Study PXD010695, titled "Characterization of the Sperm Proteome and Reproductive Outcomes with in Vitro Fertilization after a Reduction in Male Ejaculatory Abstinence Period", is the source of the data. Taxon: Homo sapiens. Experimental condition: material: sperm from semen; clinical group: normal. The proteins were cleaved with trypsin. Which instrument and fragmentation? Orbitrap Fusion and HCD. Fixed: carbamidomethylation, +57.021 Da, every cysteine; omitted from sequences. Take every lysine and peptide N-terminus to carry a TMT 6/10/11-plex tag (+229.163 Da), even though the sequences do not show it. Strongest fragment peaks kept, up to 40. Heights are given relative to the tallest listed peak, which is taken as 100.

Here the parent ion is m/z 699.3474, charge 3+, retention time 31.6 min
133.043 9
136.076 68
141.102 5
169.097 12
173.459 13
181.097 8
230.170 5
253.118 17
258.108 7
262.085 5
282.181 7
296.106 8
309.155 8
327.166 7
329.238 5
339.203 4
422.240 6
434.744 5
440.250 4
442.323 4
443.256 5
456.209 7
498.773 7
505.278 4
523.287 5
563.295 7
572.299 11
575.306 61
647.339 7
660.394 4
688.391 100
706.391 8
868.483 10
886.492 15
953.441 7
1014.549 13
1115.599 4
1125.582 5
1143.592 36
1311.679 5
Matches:
1. VMDLPTQEPALGTTCYA, 0.99
Elemental formula: C88[13C]4H147N20[15N]O30S2
Theoretical neutral mass: 2095.0169 Da
Bond coverage: 8 of 16
Protein's organism: Homo sapiens
Neutral mass: 2095.020 Da
Specificity: one end was not made by the enzyme
Labelled peaks: immonium C(cam) at 133.04, immonium Y at 136.08, int. PA-CO at 141.10, int. PA at 169.10, whole tag at 230.17, y(2) at 253.12, int. QE at 258.11, int. TC at 262.09, int. PAL at 282.18, int. PTQ-H2O at 309.16, int. PTQ at 327.17, b(1) at 329.24, int. PALG at 339.20, int. LPTQ at 440.25, int. PTQE at 456.21, b(3) at 575.31, a(4) at 660.39, b(4) at 688.39, b(6)-H2O at 868.48, b(6) at 886.49, y(9) at 953.44, b(7) at 1014.55, a(8) at 1115.60, b(8)-H2O at 1125.58, b(8) at 1143.59, b(10) at 1311.68